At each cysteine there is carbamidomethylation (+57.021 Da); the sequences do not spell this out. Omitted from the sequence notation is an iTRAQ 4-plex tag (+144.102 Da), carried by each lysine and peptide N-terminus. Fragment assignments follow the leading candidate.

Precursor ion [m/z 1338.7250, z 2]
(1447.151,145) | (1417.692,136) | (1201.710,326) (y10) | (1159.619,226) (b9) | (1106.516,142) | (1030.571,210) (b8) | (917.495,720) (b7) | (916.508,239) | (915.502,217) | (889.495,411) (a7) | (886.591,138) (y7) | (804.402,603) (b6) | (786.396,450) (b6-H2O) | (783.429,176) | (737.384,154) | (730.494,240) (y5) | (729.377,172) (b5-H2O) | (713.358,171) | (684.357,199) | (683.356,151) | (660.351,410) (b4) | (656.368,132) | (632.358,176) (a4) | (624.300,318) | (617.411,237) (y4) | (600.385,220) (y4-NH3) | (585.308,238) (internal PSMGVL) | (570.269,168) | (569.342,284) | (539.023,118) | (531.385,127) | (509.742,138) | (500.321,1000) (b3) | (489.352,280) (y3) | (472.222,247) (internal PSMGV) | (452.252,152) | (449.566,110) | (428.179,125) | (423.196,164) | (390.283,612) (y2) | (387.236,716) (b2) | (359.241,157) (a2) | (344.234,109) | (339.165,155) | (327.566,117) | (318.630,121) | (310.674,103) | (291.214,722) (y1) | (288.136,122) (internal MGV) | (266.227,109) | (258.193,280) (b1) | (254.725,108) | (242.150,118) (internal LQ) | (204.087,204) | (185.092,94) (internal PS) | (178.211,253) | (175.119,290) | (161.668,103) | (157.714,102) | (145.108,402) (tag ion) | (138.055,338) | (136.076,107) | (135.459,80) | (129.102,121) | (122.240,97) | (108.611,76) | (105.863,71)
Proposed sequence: IELCSGLLEGGTTPSMGVLQVVK, probability 0.99
Chemical formula: C111[13C]6H202N28[15N]2O36S2
Theoretical neutral mass: 2675.4481 Da
Precursor error: -4.7 ppm
Taxon: Mus musculus
Order taken from the database: S5-G6, G10-T13, P14-M16, G17-V18

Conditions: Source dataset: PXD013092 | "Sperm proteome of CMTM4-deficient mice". The biological source of the sample is Mus musculus. Sample details: material: sperm; itraq mix: Cmtm4 knockout and wild type. The digest was prepared with trypsin. Acquired on Q Exactive.